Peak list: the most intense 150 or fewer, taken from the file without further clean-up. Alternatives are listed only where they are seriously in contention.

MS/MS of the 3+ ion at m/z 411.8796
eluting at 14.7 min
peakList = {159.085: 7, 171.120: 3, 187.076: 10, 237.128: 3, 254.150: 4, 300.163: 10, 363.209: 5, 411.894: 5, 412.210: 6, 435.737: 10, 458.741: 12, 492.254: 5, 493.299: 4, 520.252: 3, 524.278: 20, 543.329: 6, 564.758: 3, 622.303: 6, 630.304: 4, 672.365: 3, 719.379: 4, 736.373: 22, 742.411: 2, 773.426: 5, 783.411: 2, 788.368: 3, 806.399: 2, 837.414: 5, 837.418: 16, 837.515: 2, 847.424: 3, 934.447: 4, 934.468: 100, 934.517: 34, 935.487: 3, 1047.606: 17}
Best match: DAIPTNEAM[+15.9949]KK (confidence 99%)
Modifications: oxidation on M9
Chemical formula: C51H88N14O19S
Calculated mass: 1232.6071 Da
Mass error: +8.0 ppm
Matched intensity: 56%
Neutral mass: 1232.617 Da
Order not shown by the fragments: D1-A2, A8-K11
Peak annotations:
y(8)	934.468
y(6)	736.373
y(9)++	524.278
y(8)-H2O++	458.741
b(3)	300.163
b(2)	187.076
y(5)	622.303
y(7)-CH4SO	773.426
y(7)	837.414
y(4)	493.299
y(6)-CH4SO	672.365

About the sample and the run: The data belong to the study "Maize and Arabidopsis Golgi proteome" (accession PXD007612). Organisms in this study: Arabidopsis thaliana and Zea mays. Proteins were proteolysed with trypsin. MS instrument: TripleTOF 5600.